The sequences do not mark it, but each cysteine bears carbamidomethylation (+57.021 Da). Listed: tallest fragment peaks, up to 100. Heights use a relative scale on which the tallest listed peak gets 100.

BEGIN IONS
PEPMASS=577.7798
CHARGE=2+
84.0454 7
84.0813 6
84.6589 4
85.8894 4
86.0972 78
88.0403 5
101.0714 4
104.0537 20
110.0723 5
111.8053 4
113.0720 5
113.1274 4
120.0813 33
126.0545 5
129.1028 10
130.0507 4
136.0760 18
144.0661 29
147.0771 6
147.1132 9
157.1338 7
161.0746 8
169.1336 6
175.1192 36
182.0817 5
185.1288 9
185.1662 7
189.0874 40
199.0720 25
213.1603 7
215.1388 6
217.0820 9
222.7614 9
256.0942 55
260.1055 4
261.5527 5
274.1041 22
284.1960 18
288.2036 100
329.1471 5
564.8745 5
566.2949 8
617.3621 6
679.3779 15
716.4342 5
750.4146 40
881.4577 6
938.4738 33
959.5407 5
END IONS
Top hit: DTGMALYDIR [0.99]
Precursor mass error: +1.1 ppm
Share of listed intensity explained: 69%
Bonds covered: 7 of 9
Protein: Amine oxidase (SMACR_05665, A0A8S8ZLH3)
Protein's organism: Sordaria macrospora
Observed mass: 1153.545 Da
Residues whose order the peaks leave open: D1-T2, Y7-D8
Peaks accounted for:
ion	m/z
immonium L/I	86.0972
a1	88.0403
immonium M	104.0537
immonium Y	136.0760
int AL-CO	157.1338
y1	175.1192
int AL	185.1288
a2	189.0874
b2-H2O	199.0720
b2	217.0820
b3-H2O	256.0942
int GMA	260.1055
b3	274.1041
y2	288.2036
y4	566.2949
y5	679.3779
y6	750.4146
y7	881.4577
y8	938.4738

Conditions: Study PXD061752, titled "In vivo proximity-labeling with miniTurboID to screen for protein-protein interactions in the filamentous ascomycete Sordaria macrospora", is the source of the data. Sample origin: Sordaria macrospora. Sample conditions: material: mycelium, biotin affinity-enriched proteins; medium: Biomalt maize medium. The protein sample was treated with trypsin for digestion. Spectra from Q Exactive HF. Fragments with a clear isotope pattern were recalculated as singly charged ions.